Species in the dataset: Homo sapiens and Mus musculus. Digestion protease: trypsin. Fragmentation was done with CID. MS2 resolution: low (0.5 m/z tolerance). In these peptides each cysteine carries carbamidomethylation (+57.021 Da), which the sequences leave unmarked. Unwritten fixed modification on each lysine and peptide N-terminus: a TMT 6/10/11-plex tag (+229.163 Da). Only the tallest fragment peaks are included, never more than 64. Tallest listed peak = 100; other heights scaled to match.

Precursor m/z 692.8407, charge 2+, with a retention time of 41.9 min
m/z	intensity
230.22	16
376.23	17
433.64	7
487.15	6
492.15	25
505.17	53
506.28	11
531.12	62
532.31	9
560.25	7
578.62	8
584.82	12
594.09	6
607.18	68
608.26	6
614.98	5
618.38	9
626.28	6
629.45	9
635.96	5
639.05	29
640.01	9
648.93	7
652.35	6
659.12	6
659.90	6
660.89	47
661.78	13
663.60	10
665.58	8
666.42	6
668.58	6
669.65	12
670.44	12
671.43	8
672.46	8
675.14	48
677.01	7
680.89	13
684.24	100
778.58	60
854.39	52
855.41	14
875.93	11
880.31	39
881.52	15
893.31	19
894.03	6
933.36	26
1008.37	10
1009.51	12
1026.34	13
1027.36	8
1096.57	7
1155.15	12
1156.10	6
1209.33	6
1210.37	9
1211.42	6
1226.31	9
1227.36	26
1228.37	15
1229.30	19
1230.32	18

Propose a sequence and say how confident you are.
EGDSMALYNR, probability 98%

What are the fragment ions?
531.12 is b3, 532.31 is b3+i, 618.38 is b4, 684.24 is p-H2O²⁺, 854.39 is y7, 855.41 is y7+i, 933.36 is b7, 1008.37 is y9-H2O, 1026.34 is y9, 1027.36 is y9+i, 1096.57 is b8, 1210.37 is b9, 1211.42 is b9+i